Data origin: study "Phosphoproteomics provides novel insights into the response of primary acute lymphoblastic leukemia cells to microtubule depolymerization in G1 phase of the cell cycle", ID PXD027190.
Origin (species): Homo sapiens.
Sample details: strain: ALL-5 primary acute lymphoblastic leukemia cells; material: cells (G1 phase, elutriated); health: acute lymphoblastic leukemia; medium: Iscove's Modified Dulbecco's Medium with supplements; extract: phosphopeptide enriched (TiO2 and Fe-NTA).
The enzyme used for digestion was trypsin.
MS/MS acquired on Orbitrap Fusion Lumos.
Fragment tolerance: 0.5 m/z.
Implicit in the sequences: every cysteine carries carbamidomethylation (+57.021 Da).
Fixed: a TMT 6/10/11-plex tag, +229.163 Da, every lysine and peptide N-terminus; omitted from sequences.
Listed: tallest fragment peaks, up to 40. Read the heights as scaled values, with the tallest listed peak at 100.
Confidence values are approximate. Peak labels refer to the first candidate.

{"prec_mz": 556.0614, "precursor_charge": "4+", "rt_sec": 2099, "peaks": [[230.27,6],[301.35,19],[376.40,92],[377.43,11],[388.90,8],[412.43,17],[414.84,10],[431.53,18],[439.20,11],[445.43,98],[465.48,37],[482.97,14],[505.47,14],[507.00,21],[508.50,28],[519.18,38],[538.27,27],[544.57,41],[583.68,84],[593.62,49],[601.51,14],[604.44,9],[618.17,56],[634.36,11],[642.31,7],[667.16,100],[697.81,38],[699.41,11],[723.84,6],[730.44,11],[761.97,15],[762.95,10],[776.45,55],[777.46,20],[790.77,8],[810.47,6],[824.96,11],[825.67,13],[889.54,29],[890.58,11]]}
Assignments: 301.35 (y4-H3PO4++); 376.40 (y1); 377.43 (y1 13C); 388.90 (b6++); 414.84 (y5++); 445.43 (b7++); 482.97 (y8+++); 519.18 (b8++); 544.57 (y6-H3PO4++ or y3-H3PO4); 593.62 (y6++); 601.51 (y4-H3PO4); 604.44 (b4); 618.17 (y7-H3PO4++); 642.31 (y3); 667.16 (y7++); 697.81 (b9++); 699.41 (y4); 723.84 (y8++); 730.44 (y5-H3PO4); 761.97 (b10++); 776.45 (b6); 777.46 (b6 13C); 790.77 (b11++); 810.47 (y5-H2O); 824.96 (b12-H3PO4++); 889.54 (b7); 890.58 (b7 13C)
Peptide matches:
1) GIGFGDIFKEGS[+79.9663]VK [0.99]
Mods: phosphorylation on S12 | Chemical formula: C91[13C]12H165N19[15N]3O29P | Calculated mass: 2220.2164 Da | Share of listed intensity explained: 73% | Source protein: CD2-associated protein (CD2AP, Q9Y5K6) | Protein's organism: Homo sapiens | Precursor neutral mass: 2220.216 Da